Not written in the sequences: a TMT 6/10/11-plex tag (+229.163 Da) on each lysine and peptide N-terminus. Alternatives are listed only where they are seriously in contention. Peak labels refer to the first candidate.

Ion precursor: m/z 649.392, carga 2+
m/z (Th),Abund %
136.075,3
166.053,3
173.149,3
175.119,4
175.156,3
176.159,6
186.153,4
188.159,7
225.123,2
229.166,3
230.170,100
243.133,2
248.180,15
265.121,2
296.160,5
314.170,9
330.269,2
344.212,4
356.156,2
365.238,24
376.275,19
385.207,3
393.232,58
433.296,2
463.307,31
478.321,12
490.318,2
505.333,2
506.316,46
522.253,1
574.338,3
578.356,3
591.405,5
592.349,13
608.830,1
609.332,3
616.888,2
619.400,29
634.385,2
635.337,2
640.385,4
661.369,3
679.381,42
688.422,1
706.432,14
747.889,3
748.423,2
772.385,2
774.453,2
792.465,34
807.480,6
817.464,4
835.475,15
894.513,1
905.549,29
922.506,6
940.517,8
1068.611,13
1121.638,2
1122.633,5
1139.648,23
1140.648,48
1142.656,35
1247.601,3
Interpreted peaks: y1 376.275 | y2 463.307 | y3 592.349 | y4 679.381 | y5 792.465 | y6 905.549 | b1 393.232 | b2 506.316 | b3 619.400 | b4 706.432 | b5 835.475 | b6 922.506 | y3-H2O 574.338 | y4-H2O 661.369 | y5-H2O 774.453 | b4-H2O 688.422 | b5-H2O 817.464 | a1 365.238 | a2 478.321 | a3 591.405 | a5 807.480 | a6 894.513 | p-H2O++ 640.385 | immonium Y 136.075 | cleaved tag 230.170
Candidate: YLLSESK [near certain]
Calculated monoisotopic mass: 1296.7695 Da
Share of listed intensity explained: 68%
Bond coverage: 6 of 6
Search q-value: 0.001
Protein's organism: Drosophila melanogaster
Precursor neutral mass: 1296.769 Da
Order not shown by the fragments: none

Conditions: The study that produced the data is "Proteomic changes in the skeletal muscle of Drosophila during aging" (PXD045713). The sample derives from Drosophila melanogaster. Sample conditions: run type: fraction series; strain: w1118; material: thorax (skeletal muscle), male; mixed conditions: age 1 week and 8 weeks; fraction: 3. The proteins were cleaved with trypsin. MS/MS on Orbitrap Fusion, fragmentation by HCD.